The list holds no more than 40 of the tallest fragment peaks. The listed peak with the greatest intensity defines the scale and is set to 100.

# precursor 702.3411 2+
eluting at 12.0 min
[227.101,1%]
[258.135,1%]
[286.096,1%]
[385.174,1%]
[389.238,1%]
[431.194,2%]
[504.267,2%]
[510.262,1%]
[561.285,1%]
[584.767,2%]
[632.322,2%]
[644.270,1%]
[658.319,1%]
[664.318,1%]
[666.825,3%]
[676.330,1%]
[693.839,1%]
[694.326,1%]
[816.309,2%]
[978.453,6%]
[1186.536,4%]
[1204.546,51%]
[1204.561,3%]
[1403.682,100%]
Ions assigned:
* 389.238 = y3+
* 504.267 = y4+
* 561.285 = y5+
* 632.322 = y6+
* 978.453 = y9+
* 1204.546 = y11+
* 666.825 = y12++
* 658.319 = b6+
* 1186.536 = y11-H2O+
* 1403.682 = p+
* 644.270 = int(PETMNA)
Putative peptide: AKPETMNAGDLEK
Confidence: firm
Chemical formula: C58H98N16O22S; Theoretical neutral mass: 1402.6762 Da; Precursor error: -6.1 ppm; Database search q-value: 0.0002; Protein: Uncharacterized protein (Amuc_1473, B2UL22); Protein positions: 84-96; Taxon: Akkermansia muciniphila; Measured neutral mass: 1402.668 Da

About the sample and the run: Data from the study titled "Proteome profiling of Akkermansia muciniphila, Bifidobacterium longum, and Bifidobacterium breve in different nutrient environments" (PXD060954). Taxonomy: Akkermansia muciniphila ATCC BAA-835. Sample conditions: strain: ATCC BAA-835; treatment: monoculture; medium: BHI base medium; material: cell pellet; time: 24 h. Proteolysis was carried out with trypsin. Measured on timsTOF Pro.